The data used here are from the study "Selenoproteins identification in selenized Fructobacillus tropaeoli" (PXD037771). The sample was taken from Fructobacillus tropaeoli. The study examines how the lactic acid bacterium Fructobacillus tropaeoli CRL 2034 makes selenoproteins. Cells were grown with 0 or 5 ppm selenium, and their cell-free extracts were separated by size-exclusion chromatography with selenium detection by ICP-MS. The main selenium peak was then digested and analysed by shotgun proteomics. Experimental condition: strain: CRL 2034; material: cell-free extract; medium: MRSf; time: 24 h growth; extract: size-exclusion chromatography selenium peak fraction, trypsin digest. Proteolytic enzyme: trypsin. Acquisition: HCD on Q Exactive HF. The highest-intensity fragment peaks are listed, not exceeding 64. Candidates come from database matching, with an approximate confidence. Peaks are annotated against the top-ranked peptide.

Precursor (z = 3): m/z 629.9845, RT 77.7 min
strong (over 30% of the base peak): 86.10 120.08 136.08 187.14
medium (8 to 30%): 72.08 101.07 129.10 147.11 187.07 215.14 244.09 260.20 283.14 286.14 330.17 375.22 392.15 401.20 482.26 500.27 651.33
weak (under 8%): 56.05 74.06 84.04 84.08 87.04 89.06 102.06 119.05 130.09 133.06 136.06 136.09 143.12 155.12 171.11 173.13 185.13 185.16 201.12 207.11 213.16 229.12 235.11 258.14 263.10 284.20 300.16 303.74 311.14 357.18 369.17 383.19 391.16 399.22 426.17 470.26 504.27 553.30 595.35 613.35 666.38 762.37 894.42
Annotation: y_1 = 147.11, y_1 2+ = 74.06, y_2 = 260.20, y_3 = 375.22, y_4 = 504.27, y_5 = 651.33, y_7 = 894.42, b_2 = 215.14, b_3 = 330.17, b_4 = 401.20, b_5 = 500.27, b_6 = 613.35, y_1-H2O = 129.10, y_1-NH3 = 130.09, y_6-NH3 = 762.37, b_4-H2O = 383.19, b_5-H2O = 482.26, b_6-H2O = 595.35, b_7-H2O = 666.38, a_2 = 187.14, int AV-CO = 143.12, int AV = 171.11, int IA = 185.13, int VI-CO = 185.16, int DA = 187.07, int LD-CO = 201.12, int AY-CO = 207.11, int VI = 213.16, int LD = 229.12, int AY = 235.11, int DQ = 244.09, int FD = 263.10, int YF-CO = 283.14, int AVI = 284.20, int DAV = 286.14, int LDA = 300.16, int YF = 311.14, int FDQ = 391.16, int FED = 392.15, int LDAV = 399.22, int YFD = 426.17, imm(V) = 72.08, imm(E-H2O) = 84.04, imm(K-NH3) = 84.08, imm(L/I) = 86.10, imm(Q) = 101.07, imm(E) = 102.06, imm(F) = 120.08, imm(Y) = 136.08
Rank 1: TLDAVIAYFDQFEDIK [99%]
Molecular formula: C88H130N18O28
Error: +0.8 ppm
Share of listed intensity explained: 93%
Bonds covered: 11 of 15
Protein match: Fructokinase (FTRO_0070900, A0A3F3H2T3)
Position in protein: 39-54
Species: Fructobacillus tropaeoli
Observed mass: 1886.932 Da
Residues the ladder does not order: T1-L2, A7-F9, D10-Q11